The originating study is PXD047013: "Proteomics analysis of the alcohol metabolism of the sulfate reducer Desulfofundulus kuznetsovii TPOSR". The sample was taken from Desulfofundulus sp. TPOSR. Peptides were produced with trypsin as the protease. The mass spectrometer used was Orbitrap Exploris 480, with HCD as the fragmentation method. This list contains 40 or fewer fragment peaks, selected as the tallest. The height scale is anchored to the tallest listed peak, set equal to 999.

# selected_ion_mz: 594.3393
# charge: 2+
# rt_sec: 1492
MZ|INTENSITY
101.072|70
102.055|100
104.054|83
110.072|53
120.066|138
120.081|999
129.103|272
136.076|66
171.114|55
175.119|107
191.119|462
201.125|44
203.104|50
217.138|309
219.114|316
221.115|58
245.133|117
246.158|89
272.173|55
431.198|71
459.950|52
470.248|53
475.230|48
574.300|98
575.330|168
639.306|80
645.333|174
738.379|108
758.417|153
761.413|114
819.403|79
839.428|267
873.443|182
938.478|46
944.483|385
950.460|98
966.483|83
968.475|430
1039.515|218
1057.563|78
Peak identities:
175.12,y1
575.33,y5
761.41,y6
171.11,b2
1057.56,y9-17
101.07,Imm-Q
120.08,Imm-F
Top candidate: LGQKWPGVFR - very likely, 90%
Modified residues: none
Molecular formula: C57H86N16O12
Precursor error: +2.5 ppm
Matched intensity: 25%
Cleavages seen: 4 of 9
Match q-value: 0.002
Residues whose order the peaks leave open: L1-G2, Q3-K4, P6-F9
Likely interfering peptide: MLADLAVNDAR (2+), giving b2 245.13, y2 246.16, b4 431.20, y6 645.33, y7 758.42, y8 873.44, y9 944.48